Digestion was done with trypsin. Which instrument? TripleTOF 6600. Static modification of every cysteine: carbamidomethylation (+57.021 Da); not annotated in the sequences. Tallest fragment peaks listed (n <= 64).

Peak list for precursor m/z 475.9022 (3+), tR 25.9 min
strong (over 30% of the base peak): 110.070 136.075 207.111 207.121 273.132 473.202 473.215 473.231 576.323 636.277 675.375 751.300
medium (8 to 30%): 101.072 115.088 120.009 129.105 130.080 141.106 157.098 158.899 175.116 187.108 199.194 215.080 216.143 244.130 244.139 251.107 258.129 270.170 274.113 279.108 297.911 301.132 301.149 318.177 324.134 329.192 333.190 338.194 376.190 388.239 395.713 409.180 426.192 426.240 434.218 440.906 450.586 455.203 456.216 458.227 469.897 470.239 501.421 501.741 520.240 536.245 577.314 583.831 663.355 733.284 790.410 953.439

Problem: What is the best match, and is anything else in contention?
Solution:
#1 HYTAYDVDKWK: 90%

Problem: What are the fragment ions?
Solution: b4 = 473.215; imm. Y = 136.075; y4 = 576.323; b6 = 751.300; imm. H = 110.070; a2 = 273.132; b5 = 636.277; y5 = 675.375; y1-H2O = 129.105; y5^2 = 338.194; b4-H2O = 455.203; internal DVDK = 458.227; b6-H2O = 733.284; y6 = 790.410; internal DK = 244.130; b2 = 301.132; y5-H2O^2 = 329.192; y2 = 333.190; y6^2 = 395.713; parent-H2O^3 = 469.897; parent-H2O^3 M+1 = 470.239

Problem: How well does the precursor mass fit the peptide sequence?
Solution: Against the calculated m/z of 475.8981, the error is +8.6 ppm.

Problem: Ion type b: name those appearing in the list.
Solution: b2, b4, b5 and b6.